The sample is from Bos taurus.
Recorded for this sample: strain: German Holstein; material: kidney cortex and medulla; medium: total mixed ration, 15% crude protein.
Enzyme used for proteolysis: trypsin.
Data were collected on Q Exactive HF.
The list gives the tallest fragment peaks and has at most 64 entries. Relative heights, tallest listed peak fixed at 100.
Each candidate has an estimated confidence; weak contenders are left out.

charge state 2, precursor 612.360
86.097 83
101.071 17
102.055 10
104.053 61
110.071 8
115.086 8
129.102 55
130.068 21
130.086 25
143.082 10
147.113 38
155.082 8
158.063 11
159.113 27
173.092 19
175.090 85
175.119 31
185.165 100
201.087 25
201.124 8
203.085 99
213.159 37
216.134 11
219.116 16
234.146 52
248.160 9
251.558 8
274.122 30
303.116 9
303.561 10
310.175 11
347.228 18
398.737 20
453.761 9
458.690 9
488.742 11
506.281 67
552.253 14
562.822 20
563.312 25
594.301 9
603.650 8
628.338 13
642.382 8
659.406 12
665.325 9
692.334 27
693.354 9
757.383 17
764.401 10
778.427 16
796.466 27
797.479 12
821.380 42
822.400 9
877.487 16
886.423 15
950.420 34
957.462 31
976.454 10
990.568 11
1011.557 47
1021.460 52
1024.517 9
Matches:
1. VISQHQALLSK - secure
Modifications: none
Elemental formula: C54H94N16O16
Explained intensity: 44%
Cleavages seen: 8 of 10
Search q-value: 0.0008
Protein: ATP synthase F(1) complex subunit alpha, mitochondrial (ATP5F1A, P19483)
Position in protein: 515-525
Organism: Bos taurus
Measured neutral mass: 1222.705 Da
Specificity: one end was not made by the enzyme
Fragment ions:
86.097 83 <immonium L/I>
101.071 17 <immonium Q>
102.055 10 <n/a>
104.053 61 <n/a>
110.071 8 <immonium H>
115.086 8 <n/a>
129.102 55 <y1-H2O>
130.068 21 <n/a>
130.086 25 <y1-NH3>
143.082 10 <n/a>
147.113 38 <y1>
155.082 8 <n/a>
158.063 11 <n/a>
159.113 27 <n/a>
173.092 19 <n/a>
175.090 85 <n/a>
175.119 31 <n/a>
185.165 100 <a2>
201.087 25 <n/a>
201.124 8 <n/a>
203.085 99 <n/a>
213.159 37 <b2>
216.134 11 <y2-H2O>
219.116 16 <n/a>
234.146 52 <y2>
248.160 9 <n/a>
251.558 8 <n/a>
274.122 30 <n/a>
303.116 9 <n/a>
303.561 10 <n/a>
310.175 11 <n/a>
347.228 18 <y3>
398.737 20 <y7 2+>
453.761 9 <y8-H2O 2+>
458.690 9 <n/a>
488.742 11 <n/a>
506.281 67 <y9 2+>
552.253 14 <n/a>
562.822 20 <y10 2+>
563.312 25 <n/a>
594.301 9 <n/a>
603.650 8 <n/a>
628.338 13 <n/a>
642.382 8 <y6-NH3>
659.406 12 <y6>
665.325 9 <n/a>
692.334 27 <n/a>
693.354 9 <n/a>
757.383 17 <n/a>
764.401 10 <b7>
778.427 16 <n/a>
796.466 27 <y7>
797.479 12 <n/a>
821.380 42 <n/a>
822.400 9 <n/a>
877.487 16 <b8>
886.423 15 <n/a>
950.420 34 <n/a>
957.462 31 <n/a>
976.454 10 <n/a>
990.568 11 <b9>
1011.557 47 <y9>
1021.460 52 <n/a>
1024.517 9 <n/a>